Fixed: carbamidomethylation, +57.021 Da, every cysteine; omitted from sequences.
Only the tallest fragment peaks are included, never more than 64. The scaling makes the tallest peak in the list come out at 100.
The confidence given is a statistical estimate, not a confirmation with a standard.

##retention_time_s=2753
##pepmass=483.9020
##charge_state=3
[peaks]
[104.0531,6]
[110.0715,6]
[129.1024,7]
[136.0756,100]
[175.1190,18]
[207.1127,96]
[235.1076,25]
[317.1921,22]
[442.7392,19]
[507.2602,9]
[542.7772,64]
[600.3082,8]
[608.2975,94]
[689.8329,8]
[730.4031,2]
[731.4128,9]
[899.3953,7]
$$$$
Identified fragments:
175.1190 y1+
317.1921 y3+
600.3082 y6+
442.7392 y8++
507.2602 y9++
542.7772 y10++
608.2975 y11++
689.8329 y12++
235.1076 b2+
207.1127 a2+
104.0531 Imm-M
136.0756 Imm-Y
Leading candidate: AYMAEQRPADAAR - confident, 99%
Modified residues: none | Molecular formula: C60H96N20O20S | Precursor mass error: +0.8 ppm | Bond coverage: 8 of 12 | Protein match: Cytochrome c-type biogenesis protein (cycH, A0A140FWM3) | Position in protein: 159-171 | Organism: Pseudomonas putida | Neutral mass: 1448.684 Da | Order taken from the database: Q6-R7, P8-D10

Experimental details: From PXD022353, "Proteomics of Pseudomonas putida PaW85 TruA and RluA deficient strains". This sample is of Pseudomonas putida KT2440 origin. Digestion of the proteins employed trypsin. Note that the instrument was LTQ Orbitrap XL.